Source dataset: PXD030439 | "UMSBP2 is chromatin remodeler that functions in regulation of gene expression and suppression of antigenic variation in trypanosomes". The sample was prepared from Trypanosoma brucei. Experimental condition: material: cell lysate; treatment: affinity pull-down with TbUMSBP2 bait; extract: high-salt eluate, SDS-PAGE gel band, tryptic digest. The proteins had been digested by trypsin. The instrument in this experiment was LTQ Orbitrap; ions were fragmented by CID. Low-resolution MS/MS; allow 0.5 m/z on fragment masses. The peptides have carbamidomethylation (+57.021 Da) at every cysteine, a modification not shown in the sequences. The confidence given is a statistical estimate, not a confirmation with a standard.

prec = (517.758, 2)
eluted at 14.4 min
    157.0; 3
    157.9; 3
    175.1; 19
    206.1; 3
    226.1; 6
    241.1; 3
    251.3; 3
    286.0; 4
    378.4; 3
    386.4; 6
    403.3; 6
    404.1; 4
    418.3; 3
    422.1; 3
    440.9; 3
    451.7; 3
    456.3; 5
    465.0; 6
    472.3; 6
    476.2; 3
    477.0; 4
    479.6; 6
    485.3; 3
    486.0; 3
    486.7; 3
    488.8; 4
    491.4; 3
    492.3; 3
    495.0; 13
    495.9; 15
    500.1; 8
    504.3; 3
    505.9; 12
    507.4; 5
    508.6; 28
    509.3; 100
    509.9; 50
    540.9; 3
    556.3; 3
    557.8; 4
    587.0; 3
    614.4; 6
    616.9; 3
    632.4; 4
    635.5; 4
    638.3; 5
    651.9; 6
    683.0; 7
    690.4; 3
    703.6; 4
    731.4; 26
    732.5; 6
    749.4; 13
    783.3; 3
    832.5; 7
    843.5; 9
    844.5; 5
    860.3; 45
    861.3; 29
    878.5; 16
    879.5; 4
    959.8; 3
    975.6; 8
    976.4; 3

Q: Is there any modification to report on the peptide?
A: No modification to report.

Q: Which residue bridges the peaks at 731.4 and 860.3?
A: That is a gap of 128.9, so it matches glutamate (E) (residue mass 129.0).

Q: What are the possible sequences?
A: RENMTVER (confidence 99%)

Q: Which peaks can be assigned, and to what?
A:
- 175.1: y1+
- 403.3: y3+
- 504.3: y4+
- 508.6: precursor-H2O++
- 632.4: b5+
- 731.4: b6+
- 732.5: b6+ isotope
- 749.4: y6+
- 832.5: a7+
- 843.5: b7-NH3+
- 844.5: b7-NH3+ isotope
- 860.3: b7+
- 861.3: b7+ isotope
- 878.5: y7+
- 879.5: y7+ isotope